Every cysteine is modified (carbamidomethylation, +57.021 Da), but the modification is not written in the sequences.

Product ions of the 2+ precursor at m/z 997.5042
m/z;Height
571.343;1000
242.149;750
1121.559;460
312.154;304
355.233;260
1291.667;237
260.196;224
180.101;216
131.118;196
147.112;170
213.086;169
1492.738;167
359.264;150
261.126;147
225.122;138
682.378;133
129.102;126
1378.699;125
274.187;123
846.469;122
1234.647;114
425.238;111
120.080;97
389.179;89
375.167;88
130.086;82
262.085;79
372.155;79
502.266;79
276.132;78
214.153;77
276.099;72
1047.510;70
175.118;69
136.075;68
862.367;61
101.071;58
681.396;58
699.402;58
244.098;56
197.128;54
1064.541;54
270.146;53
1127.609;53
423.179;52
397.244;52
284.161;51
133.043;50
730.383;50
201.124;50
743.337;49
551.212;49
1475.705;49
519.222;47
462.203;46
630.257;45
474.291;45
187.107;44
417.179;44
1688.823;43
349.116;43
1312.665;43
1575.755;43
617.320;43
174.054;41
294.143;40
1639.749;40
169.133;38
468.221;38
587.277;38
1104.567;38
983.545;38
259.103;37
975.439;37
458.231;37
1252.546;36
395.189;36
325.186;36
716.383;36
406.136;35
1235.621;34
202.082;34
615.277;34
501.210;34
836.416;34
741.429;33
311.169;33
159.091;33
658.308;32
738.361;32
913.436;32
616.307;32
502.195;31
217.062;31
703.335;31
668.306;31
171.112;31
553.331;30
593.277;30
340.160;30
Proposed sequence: IQLM[Oxidation]NSGIGW[Dioxidation]FQPDVLK (90%)
Modified residues: oxidation on M4 and dioxidation on W10
Precursor mass error: -2.0 ppm
Share of listed intensity explained: 71%
Cleavages seen: 15 of 16
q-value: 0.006
Protein's organism: Homo sapiens
Observed mass: 1992.994 Da
Order taken from the database: I1-Q2
Fragment ions: immonium Q = 101.071, immonium F = 120.080, y1-H2O = 129.102, y1-NH3 = 130.086, y1 = 147.112, immonium W = 159.091, GI internal = 171.112, NS internal = 202.082, PD internal = 213.086, a2 = 214.153, b2-NH3 = 225.122, b2 = 242.149, NSG internal = 259.103, y2 = 260.196, LM[Oxidation] internal = 261.126, M[Oxidation]N internal = 262.085, GW[Dioxidation] internal = 276.099, FQ internal = 276.132, PDV internal = 312.154, M[Oxidation]NS internal = 349.116, b3 = 355.233, y3 = 359.264, LM[Oxidation]N internal = 375.167, IGW[Dioxidation] internal = 389.179, M[Oxidation]NSG internal = 406.136, PDVL internal = 425.238, LM[Oxidation]NS internal = 462.203, y4 = 474.291, b4 = 502.266, y5-H2O = 553.331, y5 = 571.343, b5 = 616.307, y6-H2O = 681.396, y6-NH3 = 682.378, y6 = 699.402, b6 = 703.335, y13-NH3(2+) = 738.361, b7-NH3 = 743.337, y7 = 846.469, b9-NH3 = 913.436, y8-NH3 = 1047.510, y8 = 1064.541, y9 = 1121.559, y10 = 1234.647, y11 = 1291.667, y12 = 1378.699, y13-NH3 = 1475.705, y13 = 1492.738

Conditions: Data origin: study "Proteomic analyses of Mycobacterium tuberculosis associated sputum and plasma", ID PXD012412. The study covers Mycobacterium tuberculosis and Homo sapiens. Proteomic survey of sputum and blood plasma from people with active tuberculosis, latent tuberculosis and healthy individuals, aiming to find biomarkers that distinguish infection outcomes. Recorded for this sample: extract: FASP tryptic digest. The protease used was trypsin. Fragmentation: HCD; instrument: Q Exactive.